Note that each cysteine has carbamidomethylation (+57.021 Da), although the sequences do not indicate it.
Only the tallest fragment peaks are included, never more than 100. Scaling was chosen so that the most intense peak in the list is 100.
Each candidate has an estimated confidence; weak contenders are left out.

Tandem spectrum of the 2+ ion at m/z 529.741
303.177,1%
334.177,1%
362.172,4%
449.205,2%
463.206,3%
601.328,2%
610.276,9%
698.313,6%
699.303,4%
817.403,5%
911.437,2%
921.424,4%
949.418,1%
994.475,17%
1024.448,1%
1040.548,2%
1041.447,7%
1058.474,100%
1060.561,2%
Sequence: M(+15.99)K(+86.04)SFCQR
Match probability: 40%
Observed mass: 1057.467 Da
Explained peaks:
y2: 303.177
a2: 334.177
b2: 362.172
b3: 449.205
y3: 463.206
y4: 610.276
y6: 911.437
prec: 1058.474

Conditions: Organism(s): Mus musculus. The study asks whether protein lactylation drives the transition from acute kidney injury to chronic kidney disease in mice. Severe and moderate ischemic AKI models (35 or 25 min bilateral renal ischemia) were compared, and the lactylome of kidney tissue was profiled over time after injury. Recorded for this sample: material: kidney. Enzyme: trypsin. Analysis was carried out on timsTOF Pro. Note that fragments of known charge are reported as if singly charged.